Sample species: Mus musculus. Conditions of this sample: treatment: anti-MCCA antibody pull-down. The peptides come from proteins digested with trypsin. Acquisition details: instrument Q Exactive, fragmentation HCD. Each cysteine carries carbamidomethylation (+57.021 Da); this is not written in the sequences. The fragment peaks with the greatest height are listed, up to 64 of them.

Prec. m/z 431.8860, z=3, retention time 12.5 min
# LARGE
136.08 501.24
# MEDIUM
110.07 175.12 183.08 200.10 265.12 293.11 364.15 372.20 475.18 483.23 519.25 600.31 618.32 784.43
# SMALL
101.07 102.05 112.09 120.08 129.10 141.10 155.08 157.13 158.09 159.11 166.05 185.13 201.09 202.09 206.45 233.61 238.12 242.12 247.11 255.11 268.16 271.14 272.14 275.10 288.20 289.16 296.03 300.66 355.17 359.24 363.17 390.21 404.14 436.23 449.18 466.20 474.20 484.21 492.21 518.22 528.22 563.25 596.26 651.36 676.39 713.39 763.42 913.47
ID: AQYEALVETNR
P(correct): 99%
Modifications: none
Calculated monoisotopic mass: 1292.6361 Da
Explained intensity: 74%
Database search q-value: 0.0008
Order not fixed by the main ion series: A1-Q2
Peak identities: 101.07 (imm. Q); 102.05 (imm. E); 112.09 (imm. R-NH3); 136.08 (imm. Y); 157.13 (internal-AL-CO); 158.09 (y1-NH3); 175.12 (y1); 183.08 (b2-NH3); 185.13 (internal-AL); 200.10 (b2); 201.09 (internal-EA); 265.12 (internal-YE-CO); 272.14 (y2-NH3); 275.10 (internal-YE-H2O); 289.16 (y2); 293.11 (internal-YE); 300.66 (y5-H2O++); 363.17 (b3); 364.15 (internal-YEA); 372.20 (y3-H2O); 390.21 (y3); 474.20 (b4-H2O); 475.18 (b4-NH3); 492.21 (b4); 501.24 (y4-H2O); 519.25 (y4); 563.25 (b5); 600.31 (y5-H2O); 618.32 (y5); 713.39 (y6-H2O); 784.43 (y7-H2O); 913.47 (y8-H2O)